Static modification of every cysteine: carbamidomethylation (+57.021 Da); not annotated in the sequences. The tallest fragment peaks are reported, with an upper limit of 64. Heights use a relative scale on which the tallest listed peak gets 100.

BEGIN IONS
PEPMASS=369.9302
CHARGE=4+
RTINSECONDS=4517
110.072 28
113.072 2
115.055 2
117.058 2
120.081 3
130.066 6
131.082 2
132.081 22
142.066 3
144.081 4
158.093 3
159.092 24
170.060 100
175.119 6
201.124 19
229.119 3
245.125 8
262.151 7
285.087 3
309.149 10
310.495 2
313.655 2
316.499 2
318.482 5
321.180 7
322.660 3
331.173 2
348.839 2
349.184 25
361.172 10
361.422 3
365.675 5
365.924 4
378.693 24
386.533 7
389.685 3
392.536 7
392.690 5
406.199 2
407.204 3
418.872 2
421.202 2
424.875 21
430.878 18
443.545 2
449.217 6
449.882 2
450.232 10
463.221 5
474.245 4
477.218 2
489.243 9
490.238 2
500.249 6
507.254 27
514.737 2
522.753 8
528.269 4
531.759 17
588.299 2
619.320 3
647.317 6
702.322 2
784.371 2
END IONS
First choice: WDLDRFHGTSSR
Est. probability: 99%
Precursor mass error: +0.8 ppm
Intensity explained: 47%
Bonds covered: 10 of 11
Precursor neutral mass: 1475.692 Da
Stretches of unproven order: R5-F6
Explained peaks:
  175.119 y1
  262.151 y2
  349.184 y3
  450.232 y4
  507.254 y5
  322.660 y6^2+
  474.245 y8^2+
  316.499 y8^3+
  531.759 y9^2+
  588.299 y10^2+
  392.536 y10^3+
  430.878 y11^3+
  158.093 y1-NH3
  245.125 y2-NH3
  331.173 y3-H2O
  489.243 y5-H2O
  313.655 y6-H2O^2+
  522.753 y9-H2O^2+
  477.218 b7-NH3^2+
  365.675 prec-NH3^4+
  201.124 int. DL-CO
  229.119 int. DL
  500.249 int. DLDR
  110.072 imm H
  120.081 imm F
  159.092 imm W
  365.924 prec-NH3^4+ 13C

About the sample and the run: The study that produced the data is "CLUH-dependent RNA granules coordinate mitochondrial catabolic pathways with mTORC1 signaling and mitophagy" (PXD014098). Sampled organism(s): Mus musculus. The study asks how the mRNA-binding protein CLUH organises mitochondrial metabolism in liver cells in response to nutrients. Label-free proteomics compared primary hepatocytes from liver-specific Cluh knockout mice and wild-type littermates, under basal glucose-rich medium and after 2 h of HBSS starvation. The enzyme used for digestion was trypsin. MS2 spectra: HCD, acquired on Q Exactive.